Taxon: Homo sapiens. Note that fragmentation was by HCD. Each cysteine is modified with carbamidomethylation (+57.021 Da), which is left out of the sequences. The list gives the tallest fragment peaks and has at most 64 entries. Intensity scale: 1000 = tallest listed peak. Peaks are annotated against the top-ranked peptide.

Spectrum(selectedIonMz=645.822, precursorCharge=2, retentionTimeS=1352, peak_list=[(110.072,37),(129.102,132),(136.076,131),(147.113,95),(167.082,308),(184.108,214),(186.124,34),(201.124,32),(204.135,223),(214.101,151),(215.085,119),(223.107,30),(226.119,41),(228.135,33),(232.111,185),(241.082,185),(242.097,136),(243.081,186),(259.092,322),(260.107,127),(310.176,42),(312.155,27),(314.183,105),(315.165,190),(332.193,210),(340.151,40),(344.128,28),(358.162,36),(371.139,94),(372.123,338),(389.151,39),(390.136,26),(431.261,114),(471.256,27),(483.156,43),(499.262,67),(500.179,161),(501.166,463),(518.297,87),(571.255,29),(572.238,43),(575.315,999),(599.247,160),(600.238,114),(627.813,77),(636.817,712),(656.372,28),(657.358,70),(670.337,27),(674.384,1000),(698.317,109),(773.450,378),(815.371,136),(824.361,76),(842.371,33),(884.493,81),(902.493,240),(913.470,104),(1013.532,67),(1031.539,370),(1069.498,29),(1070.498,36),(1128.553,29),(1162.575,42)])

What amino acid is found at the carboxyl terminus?
Lysine, written K.

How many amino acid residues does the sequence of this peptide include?
Residues: 12.

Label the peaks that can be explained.
y1-18 (129.102); y1 (147.113); y2-18 (186.124); y2 (204.135); int(VQ) (228.135); a2 (232.111); int(EE-18) (241.082); b2-18 (242.097); b2-17 (243.081); int(EE) (259.092); b2 (260.107); y3-18 (314.183); y3-17 (315.165); y3 (332.193); int(EEV-18) (340.151); int(EEV) (358.162); b3-18 (371.139); b3-17 (372.123); b3 (389.151); int(MEE) (390.136); y4 (431.261); b4-18 (500.179); b4-17 (501.166); y5 (518.297); y6 (575.315); b5-18 (599.247); b5-17 (600.238); prec-18(2+) (636.817); y7-18 (656.372); y7-17 (657.358); y7 (674.384); b6-18 (698.317); y8 (773.450); b8-18 (842.371); y9-18 (884.493); y9 (902.493); y10-18 (1013.532); y10 (1031.539); b10-18 (1069.498); b10-18 13C (1070.498); y11 (1162.575)

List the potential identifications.
QMEEVVGSVQGK
Assignment confidence: 0.99
Runners-up: none in contention